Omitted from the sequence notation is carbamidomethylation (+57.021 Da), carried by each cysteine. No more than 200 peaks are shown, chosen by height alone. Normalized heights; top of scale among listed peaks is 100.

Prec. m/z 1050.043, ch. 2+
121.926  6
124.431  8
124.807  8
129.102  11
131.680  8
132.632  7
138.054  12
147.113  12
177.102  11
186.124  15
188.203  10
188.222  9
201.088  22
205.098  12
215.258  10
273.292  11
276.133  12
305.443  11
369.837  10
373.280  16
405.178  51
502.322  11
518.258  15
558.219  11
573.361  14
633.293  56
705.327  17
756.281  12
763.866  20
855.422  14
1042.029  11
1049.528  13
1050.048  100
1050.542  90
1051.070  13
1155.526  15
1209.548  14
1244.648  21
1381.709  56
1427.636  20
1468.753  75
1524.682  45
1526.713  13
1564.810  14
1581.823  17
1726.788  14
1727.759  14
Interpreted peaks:
| m/z | ion |
|---|---|
| 147.113 | y1 +K |
| 373.280 | y3 +LL |
| 502.322 | y4 +E |
| 573.361 | y5 +A |
| 1244.648 | y12 |
| 1381.709 | y13 +H |
| 1468.753 | y14 +S |
| 1581.823 | y15 +L |
| 205.098 | b2 +GF |
| 276.133 | b3 +A |
| 405.178 | b4 +E |
| 518.258 | b5 +I |
| 855.422 | b8 +LSH |
| 1155.526 | b11 +DAN |
| 1427.636 | b14 +TGN |
| 1526.713 | b15 +V |
| 763.866 | b15++ |
| 1726.788 | b17 +AE |
| 129.102 | y1-H2O |
| 1564.810 | y15-NH3 |
| 705.327 | b14-H2O++ |
| 177.102 | a2 |
| 201.088 | int AE |
Call: GFAEILSHDANTGNVAELLK
Probability: 0.99
Intensity explained: 49% | Bonds covered: 13 of 19 | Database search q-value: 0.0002 | From protein: Myosin-IB isoform X1 (LOC113492074, A0A7E5VA48) | Residues: 355-374 | Neutral mass: 2098.071 Da | Residues the ladder does not order: G1-F2, D9-N11, T12-N14

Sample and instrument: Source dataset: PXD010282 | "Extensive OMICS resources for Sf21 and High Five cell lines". Species listed for the study: Spodoptera frugiperda and Trichoplusia ni. Digestion of the proteins employed trypsin. Where isotope peaks gave a fragment's charge, it was converted to its singly charged m/z.